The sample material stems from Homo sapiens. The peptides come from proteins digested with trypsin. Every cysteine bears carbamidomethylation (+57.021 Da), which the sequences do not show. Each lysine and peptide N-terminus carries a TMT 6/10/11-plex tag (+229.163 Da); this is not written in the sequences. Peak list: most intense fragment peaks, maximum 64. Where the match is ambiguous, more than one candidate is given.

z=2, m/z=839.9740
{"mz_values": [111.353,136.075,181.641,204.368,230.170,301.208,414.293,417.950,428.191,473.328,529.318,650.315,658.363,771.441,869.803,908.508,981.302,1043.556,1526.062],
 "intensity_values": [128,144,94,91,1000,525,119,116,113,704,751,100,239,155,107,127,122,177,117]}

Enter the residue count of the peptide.
It contains 11 residues.

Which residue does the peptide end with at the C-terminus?
K, that is, lysine.

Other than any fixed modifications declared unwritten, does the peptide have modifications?
No modification to report.

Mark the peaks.
- y2 +PK, 473.328
- y6, 908.508
- b1 +A, 301.208
- b2 +I, 414.293
- b3 +D, 529.318
- b4 +E, 658.363
- b5 +L, 771.441
- b8 +GTN, 1043.556
- imm Y, 136.075
- cleaved tag, 230.170

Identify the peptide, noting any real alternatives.
* AIDELGTNYPK | secure, 99%